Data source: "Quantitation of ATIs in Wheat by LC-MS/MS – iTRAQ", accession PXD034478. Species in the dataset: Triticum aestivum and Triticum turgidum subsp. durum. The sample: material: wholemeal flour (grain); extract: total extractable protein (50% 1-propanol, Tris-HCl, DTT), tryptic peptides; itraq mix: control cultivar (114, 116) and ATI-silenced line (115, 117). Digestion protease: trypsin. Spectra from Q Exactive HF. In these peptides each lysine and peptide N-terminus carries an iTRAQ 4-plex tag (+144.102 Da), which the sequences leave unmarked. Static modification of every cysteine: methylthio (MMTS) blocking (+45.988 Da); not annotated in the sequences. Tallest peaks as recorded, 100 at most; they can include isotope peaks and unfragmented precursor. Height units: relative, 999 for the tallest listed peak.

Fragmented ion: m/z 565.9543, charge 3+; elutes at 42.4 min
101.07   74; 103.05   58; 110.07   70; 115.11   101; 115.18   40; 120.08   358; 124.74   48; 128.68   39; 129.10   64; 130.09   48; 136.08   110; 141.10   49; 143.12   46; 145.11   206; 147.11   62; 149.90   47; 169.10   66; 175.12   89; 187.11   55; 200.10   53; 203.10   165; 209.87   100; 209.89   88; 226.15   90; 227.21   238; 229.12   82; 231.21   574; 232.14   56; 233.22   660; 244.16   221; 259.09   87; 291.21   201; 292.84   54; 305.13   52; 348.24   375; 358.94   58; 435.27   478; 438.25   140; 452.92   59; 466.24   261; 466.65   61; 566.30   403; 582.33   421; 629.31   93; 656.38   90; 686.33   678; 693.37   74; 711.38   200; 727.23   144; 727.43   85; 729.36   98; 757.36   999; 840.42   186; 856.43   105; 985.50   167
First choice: SAYYGAVEEFSGK [99%]
Elemental formula: C72[13C]6H114N16[15N]2O24
Mass error: +0.9 ppm
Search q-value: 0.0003
Observed mass: 1694.841 Da
Stretches of unproven order: A2-Y3
Fragment matches: 291.21 -> y1 | 348.24 -> y2 | 435.27 -> y3 | 582.33 -> y4 | 711.38 -> y5 | 840.42 -> y6 | 232.14 -> b1 | 466.24 -> b3 | 629.31 -> b4 | 686.33 -> b5 | 757.36 -> b6 | 856.43 -> b7 | 693.37 -> y5-18 | 438.25 -> a3 | 729.36 -> a6 | 229.12 -> int VE | 259.09 -> int EE | 120.08 -> Imm-F | 136.08 -> Imm-Y | 145.11 -> whole tag | 115.11 -> reporter ion